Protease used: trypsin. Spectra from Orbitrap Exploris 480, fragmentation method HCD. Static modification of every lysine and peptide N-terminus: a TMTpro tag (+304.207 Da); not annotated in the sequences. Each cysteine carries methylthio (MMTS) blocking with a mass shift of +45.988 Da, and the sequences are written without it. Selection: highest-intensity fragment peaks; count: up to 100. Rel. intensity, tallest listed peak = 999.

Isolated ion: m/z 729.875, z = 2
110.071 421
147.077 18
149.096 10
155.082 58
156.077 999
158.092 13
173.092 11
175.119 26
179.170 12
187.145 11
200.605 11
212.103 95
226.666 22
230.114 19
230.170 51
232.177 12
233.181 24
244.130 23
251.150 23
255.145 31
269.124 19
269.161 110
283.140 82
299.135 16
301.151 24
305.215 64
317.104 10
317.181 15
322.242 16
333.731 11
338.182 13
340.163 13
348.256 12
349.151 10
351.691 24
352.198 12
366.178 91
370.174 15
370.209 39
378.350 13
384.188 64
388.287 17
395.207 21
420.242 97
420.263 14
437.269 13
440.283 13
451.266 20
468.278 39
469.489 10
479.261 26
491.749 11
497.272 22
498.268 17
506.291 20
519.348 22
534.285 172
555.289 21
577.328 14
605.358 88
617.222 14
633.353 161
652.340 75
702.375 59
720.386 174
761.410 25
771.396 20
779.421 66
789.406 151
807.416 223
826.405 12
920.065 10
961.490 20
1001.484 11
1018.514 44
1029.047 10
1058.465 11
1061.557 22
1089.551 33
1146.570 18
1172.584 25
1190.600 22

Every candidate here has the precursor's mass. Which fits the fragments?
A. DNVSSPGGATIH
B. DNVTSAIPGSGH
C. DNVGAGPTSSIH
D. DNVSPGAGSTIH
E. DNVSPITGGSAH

Chosen: A (DNVSSPGGATIH). Matches among the b and y ions: 16 for A, 5 for B, 8 for C, 10 for D and 6 for E.

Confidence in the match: almost certain, 99%
Explained peaks: 110.071 (H immonium) | 155.082 (int(PG)) | 156.077 (y1) | 173.092 (int(AT)) | 212.103 (int(PGG)) | 230.114 (int(GAT)) | 251.150 (y2-H2O) | 269.161 (y2) | 283.140 (int(PGGA)) | 299.135 (int(SPGG)) | 301.151 (int(NVS)) | 305.215 (tag ion) | 352.198 (y3-H2O) | 370.209 (y3) | 384.188 (int(PGGAT)) | 420.242 (b1) | 497.272 (int(PGGATI)) | 498.268 (y5) | 506.291 (a2) | 534.285 (b2) | 555.289 (y6) | 605.358 (a3) | 633.353 (b3) | 652.340 (y7) | 702.375 (b4-H2O) | 720.386 (b4) | 779.421 (a5) | 789.406 (b5-H2O) | 807.416 (b5) | 826.405 (y9) | 961.490 (b7) | 1001.484 (b8-NH3) | 1018.514 (b8) | 1061.557 (a9) | 1089.551 (b9) | 1172.584 (b10-H2O) | 1190.600 (b10)